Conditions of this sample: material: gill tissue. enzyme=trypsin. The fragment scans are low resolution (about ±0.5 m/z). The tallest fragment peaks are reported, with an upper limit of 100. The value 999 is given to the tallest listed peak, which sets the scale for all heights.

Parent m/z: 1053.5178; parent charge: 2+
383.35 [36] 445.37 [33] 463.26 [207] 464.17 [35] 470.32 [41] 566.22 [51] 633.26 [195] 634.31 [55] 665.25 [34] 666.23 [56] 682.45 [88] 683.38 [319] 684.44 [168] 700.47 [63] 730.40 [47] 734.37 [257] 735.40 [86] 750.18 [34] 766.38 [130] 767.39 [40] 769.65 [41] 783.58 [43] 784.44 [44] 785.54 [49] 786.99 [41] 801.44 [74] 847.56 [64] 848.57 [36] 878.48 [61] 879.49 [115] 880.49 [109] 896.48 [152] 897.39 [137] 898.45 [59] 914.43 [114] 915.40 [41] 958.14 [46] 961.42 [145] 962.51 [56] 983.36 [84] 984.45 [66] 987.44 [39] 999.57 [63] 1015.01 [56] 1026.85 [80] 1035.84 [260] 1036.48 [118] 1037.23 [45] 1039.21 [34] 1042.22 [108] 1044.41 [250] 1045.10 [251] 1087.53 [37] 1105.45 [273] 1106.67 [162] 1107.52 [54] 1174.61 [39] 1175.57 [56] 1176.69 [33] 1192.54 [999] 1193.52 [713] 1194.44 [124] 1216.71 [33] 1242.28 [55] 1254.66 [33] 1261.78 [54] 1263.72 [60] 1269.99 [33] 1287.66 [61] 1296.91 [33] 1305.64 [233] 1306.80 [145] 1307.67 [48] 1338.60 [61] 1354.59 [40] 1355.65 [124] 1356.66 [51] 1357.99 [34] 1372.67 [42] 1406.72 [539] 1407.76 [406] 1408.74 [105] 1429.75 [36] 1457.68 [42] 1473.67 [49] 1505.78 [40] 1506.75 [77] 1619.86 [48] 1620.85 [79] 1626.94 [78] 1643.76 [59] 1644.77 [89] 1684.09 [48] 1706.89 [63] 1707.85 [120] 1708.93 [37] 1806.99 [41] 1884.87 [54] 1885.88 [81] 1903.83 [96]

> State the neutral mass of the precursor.
2105.021 Da, which is the difference m/z − 1.00728 multiplied by 2.

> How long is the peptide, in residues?
A total of 22 residues.

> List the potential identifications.
1. QGDVSNVTISGSNITGIGSDGK (near certain)

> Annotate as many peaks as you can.
1192.54 = y13 | 1193.52 = y13 M+1 | 1406.72 = y15 | 1407.76 = y15 M+1 | 683.38 = b7-NH3 | 1105.45 = y12 | 734.37 = y8 | 1044.41 = prec-H2O 2+ | 1305.64 = y14 | 463.26 = y5 | 633.26 = y7 | 684.44 = b7-NH3 M+1 | 896.48 = b9-H2O | 1306.80 = y14 M+1 | 961.42 = y10 | 1355.65 = b14-NH3 | 914.43 = b9 | 1903.83 = y20-NH3 | 735.40 = y8 M+1 | 983.36 = b10-H2O | 1885.88 = b20-NH3 | 801.44 = b8 | 847.56 = y9 | 1706.89 = y18 | 1287.66 = y14-H2O | 1643.76 = b17 | 1175.57 = y13-NH3 | 962.51 = y10 M+1 | 634.31 = y7 M+1 | 1884.87 = b20-H2O | 1356.66 = b14-NH3 M+1 | 1473.67 = b15 | 1619.86 = y17 | 784.44 = b8-NH3 | 1372.67 = b14 | 915.40 = b9 M+1 | 1354.59 = b14-H2O | 1505.78 = y16 | 1174.61 = y13-H2O | 1087.53 = y12-H2O | 848.57 = y9 M+1 | 464.17 = y5 M+1 | 1176.69 = y13-NH3 M+1

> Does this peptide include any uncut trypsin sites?
Missed cleavages: none.

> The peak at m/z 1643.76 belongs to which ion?
The ion observed at m/z 1643.76 is b17. It represents the first 17 residues (QGDVSNVTISGSNITGI), charge 1+.

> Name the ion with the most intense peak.
The identity of the m/z 1192.54 peak is y13: the last 13 residues (SGSNITGIGSDGK), charge 1+.